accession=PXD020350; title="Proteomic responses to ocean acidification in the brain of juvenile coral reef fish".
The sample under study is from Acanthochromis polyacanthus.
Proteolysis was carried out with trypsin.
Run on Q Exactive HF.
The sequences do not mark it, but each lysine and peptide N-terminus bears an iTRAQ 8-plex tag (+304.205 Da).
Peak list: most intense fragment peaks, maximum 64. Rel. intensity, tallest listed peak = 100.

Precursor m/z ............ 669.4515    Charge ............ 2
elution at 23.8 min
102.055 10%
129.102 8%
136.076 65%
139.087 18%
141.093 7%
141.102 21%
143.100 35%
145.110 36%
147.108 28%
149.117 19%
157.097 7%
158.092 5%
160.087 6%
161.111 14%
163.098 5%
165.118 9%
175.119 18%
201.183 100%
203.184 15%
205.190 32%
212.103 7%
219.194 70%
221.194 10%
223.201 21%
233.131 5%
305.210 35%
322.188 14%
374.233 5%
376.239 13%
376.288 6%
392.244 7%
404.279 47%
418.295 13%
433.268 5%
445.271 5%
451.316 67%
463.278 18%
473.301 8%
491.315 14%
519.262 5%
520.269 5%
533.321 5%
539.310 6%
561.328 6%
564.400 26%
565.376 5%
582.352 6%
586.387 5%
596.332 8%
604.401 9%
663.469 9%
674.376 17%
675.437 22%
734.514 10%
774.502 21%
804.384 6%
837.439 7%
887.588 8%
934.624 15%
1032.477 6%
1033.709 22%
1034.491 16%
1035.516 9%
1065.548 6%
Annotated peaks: 451.316 (y1); 564.400 (y2); 663.469 (y3); 734.514 (y4); 934.624 (y6); 404.279 (b1); 491.315 (b2); 604.401 (b3); 675.437 (b4); 774.502 (b5); 887.588 (b6); 473.301 (b2-H2O); 586.387 (b3-H2O); 376.288 (a1); 305.210 (cleaved tag)
Likeliest peptide: VSIAVIK (confidence 0.99)
Modified residues: only the fixed ones
Calculated monoisotopic mass: 1336.8903 Da
Explained intensity: 28%
Backbone bonds with an ion: 6 of 6
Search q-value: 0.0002
From protein: Dual specificity mitogen-activated protein kinase kinase 1 (A0A3Q1ERL9)
Residues: 170-176
Residues whose order the peaks leave open: none